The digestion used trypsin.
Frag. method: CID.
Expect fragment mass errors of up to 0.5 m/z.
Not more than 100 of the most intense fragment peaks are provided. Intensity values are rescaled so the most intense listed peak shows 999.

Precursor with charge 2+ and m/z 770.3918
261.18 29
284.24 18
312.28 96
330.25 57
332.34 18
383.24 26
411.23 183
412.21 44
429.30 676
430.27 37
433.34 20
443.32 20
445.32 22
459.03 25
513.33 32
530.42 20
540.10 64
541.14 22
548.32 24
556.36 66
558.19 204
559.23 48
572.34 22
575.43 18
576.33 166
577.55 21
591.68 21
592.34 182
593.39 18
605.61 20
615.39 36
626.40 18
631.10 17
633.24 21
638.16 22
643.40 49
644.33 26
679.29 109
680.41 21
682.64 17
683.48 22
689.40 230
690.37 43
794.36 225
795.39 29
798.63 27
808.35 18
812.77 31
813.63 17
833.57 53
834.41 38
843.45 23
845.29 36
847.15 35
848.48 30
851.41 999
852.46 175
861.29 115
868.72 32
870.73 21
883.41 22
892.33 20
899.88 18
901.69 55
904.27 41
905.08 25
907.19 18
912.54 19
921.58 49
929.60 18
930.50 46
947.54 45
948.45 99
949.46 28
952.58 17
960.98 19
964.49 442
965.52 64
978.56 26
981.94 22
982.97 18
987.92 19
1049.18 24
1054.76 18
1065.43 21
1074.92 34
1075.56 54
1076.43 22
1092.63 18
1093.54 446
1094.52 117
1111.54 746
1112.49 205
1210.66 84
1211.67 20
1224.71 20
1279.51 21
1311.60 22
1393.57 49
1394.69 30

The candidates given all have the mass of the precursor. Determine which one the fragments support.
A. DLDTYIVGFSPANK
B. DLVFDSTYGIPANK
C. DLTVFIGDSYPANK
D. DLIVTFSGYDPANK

Answer: C
Ion matches (b and y): 9 for A, 8 for B, 20 for C and 10 for D.

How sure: confident
Peak annotations:
851.41 y8
1111.54 y10
429.30 y4
1093.54 b10-H2O
964.49 y9
689.40 b6
794.36 y7
1112.49 y10 iso1
558.19 b5-H2O
411.23 b4-H2O or y4-H2O
592.34 y5
852.46 y8 iso1
576.33 b5
861.29 b8
679.29 y6
948.45 b9
312.28 b3-H2O
1210.66 y11
965.52 y9 iso1
330.25 b3
559.23 b5-H2O iso1
930.50 b9-H2O
947.54 y9-NH3
690.37 b6 iso1
430.27 y4 iso1
795.39 y7 iso1
261.18 y2
949.46 b9 iso1
548.32 a5
843.45 b8-H2O
1311.60 y12
680.41 y6 iso1
1211.67 y11 iso1
593.39 y5 iso1